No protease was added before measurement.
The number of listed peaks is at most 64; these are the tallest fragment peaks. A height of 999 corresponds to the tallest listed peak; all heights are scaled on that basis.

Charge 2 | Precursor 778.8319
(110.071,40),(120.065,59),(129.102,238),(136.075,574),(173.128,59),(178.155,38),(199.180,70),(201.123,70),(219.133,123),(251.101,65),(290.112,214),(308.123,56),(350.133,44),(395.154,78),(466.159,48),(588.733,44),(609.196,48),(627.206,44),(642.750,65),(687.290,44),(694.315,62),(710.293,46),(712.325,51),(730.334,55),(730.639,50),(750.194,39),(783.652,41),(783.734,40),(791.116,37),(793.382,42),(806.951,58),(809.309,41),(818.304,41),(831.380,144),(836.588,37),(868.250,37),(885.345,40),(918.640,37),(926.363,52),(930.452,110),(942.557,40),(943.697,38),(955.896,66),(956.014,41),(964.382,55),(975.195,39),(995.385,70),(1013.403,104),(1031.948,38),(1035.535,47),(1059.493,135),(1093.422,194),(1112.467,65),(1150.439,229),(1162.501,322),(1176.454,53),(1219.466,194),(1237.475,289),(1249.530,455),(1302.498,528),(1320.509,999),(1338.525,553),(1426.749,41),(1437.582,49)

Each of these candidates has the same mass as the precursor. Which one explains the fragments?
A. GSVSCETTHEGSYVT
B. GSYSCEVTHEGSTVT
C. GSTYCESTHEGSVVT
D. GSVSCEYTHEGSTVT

B: GSYSCEVTHEGSTVT. Matched b and y ions by option: 4 for A, 17 for B, 4 for C and 10 for D.

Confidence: very high
Fragment ions: b13-H2O at 1320.51; imm Y at 136.08; b13 at 1338.53; y12 at 1249.53; y11 at 1162.50; b12 at 1237.48; b11 at 1150.44; b3-H2O at 290.11; b10 at 1093.42; b12-H2O at 1219.47; y8 at 831.38; y10 at 1059.49; y2 at 219.13; y9 at 930.45; b4 at 395.15; y2-H2O at 201.12; int. SY at 251.10; y1 at 120.07; b3 at 308.12; y7 at 730.33; b9 at 964.38; y7-H2O at 712.33; b14 at 1437.58; b6-H2O at 609.20; b14-H2O++ at 710.29; b6 at 627.21; b8-H2O at 809.31; imm H at 110.07